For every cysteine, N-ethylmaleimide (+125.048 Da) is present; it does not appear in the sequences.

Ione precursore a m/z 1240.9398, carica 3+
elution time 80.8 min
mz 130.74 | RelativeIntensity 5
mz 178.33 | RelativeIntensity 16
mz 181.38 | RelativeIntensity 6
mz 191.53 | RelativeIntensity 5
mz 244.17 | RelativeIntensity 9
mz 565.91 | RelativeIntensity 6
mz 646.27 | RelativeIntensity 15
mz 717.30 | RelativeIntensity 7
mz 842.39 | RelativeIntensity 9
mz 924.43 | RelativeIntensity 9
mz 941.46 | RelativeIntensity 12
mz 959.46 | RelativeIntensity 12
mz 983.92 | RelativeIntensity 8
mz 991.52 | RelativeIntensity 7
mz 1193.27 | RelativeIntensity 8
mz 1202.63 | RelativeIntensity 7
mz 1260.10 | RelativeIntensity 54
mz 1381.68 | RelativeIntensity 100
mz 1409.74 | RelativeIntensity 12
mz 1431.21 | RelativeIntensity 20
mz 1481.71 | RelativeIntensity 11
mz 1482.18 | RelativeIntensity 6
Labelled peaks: 244.17 [y2 +PK], 991.52 [y9], 1409.74 [y13], 1202.63 [y23^2], 1381.68 [y27^2], 1431.21 [y28^2 +V], 1481.71 [y29^2 +T], 646.27 [b6], 959.46 [b9 +ITV], 842.39 [b8-18], 941.46 [b9-18]
Proposed peptides:
* NTDSLDITVPSSSSTSTPSTFSVPLAHPATYLSDPK: weak

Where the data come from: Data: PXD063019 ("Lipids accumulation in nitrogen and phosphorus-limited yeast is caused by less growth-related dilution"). Species in the dataset: Yarrowia lipolytica and Rhodotorula toruloides. The proteins underwent trypsin digestion. Fragment ions were generated by HCD.